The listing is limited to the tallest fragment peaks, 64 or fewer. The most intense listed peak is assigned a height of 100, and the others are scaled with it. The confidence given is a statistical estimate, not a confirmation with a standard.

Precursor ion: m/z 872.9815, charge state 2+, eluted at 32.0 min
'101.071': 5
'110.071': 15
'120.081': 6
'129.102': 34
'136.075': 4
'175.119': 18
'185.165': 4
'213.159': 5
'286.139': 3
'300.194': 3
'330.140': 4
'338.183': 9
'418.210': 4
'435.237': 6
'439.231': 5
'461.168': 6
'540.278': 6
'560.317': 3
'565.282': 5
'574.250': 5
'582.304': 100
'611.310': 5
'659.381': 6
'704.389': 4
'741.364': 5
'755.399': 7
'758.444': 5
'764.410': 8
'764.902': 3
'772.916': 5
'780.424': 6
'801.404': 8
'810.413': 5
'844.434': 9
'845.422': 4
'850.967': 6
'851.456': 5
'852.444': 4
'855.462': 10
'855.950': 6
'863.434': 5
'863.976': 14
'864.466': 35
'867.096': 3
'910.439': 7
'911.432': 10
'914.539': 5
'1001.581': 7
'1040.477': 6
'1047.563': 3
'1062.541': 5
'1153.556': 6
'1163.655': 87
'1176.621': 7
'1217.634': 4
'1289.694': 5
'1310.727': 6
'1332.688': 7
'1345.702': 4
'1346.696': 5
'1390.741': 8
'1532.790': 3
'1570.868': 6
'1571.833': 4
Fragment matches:
| m/z | ion |
|---|---|
| 110.071 | imm H |
| 120.081 | imm F |
| 136.075 | imm Y |
| 175.119 | y1 |
| 338.183 | b3 |
| 418.210 | y3-NH3 |
| 435.237 | y3 |
| 439.231 | b4 |
| 565.282 | y4-NH3 |
| 582.304 | y4 |
| 704.389 | b12^2+ |
| 764.410 | y12-NH3^2+ |
| 772.916 | y12^2+ |
| 810.413 | y6 |
| 863.976 | prec-H2O^2+ |
| 864.466 | prec-NH3^2+ |
| 1163.655 | b10 |
| 1176.621 | y9-NH3 |
| 1289.694 | y10-NH3 |
| 1310.727 | b11 |
| 1390.741 | b12-NH3 |
Match: SLHTLNIRLDFPYR [0.99]
Formula: C80H125N23O21 | Calculated monoisotopic mass: 1743.9420 Da | Intensity explained: 58% | Backbone bonds with an ion: 8 of 13 | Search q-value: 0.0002 | From protein: 3-dehydroquinate synthase (Amuc_0671, B2UPX3) | Taxon: Akkermansia muciniphila | Order not fixed by the main ion series: S1-L2, L5-R8, L9-D10

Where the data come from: Source species: Akkermansia muciniphila ATCC BAA-835. Conditions of this sample: strain: MucT (ATCC BAA-835); material: cells; medium: basal medium; treatment: vehicle control; time: 21 h. Protease: trypsin. The spectra come from Orbitrap Exploris 480, and fragmentation was by HCD.